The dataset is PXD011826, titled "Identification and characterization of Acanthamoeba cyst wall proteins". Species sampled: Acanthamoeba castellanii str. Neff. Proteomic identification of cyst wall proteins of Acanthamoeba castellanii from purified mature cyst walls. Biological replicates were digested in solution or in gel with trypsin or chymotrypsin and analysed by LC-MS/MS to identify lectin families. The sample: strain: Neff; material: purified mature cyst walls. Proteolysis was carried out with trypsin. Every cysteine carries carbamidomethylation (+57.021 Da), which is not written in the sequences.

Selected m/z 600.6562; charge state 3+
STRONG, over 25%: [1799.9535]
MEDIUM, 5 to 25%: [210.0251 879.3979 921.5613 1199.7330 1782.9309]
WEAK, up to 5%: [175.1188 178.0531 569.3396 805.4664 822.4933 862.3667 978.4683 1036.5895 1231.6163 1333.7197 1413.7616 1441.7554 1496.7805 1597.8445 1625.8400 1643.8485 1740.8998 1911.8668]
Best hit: RFYPAEDVPRPIPSR
Reliability: firm, 99%
Chemical formula: C82H126N24O22
Monoisotopic mass: 1798.9479 Da
Precursor error: -0.6 ppm
Matched intensity: 79%
Bonds covered: 9 of 14
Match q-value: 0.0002
Source protein: Large ribosomal subunit protein eL6 (ACA1_369520, L8GY75)
Organism: Acanthamoeba castellanii
Observed mass: 1798.947 Da
Labelled peaks: 175.1188 = y1, 569.3396 = y5, 805.4664 = y7-NH3, 822.4933 = y7, 862.3667 = b7-NH3, 879.3979 = b7, 921.5613 = y8, 978.4683 = b8, 1036.5895 = y9, 1231.6163 = b10, 1333.7197 = y12, 1413.7616 = a12, 1441.7554 = b12, 1496.7805 = y13, 1597.8445 = a14, 1625.8400 = b14, 1643.8485 = y14, 1799.9535 = prec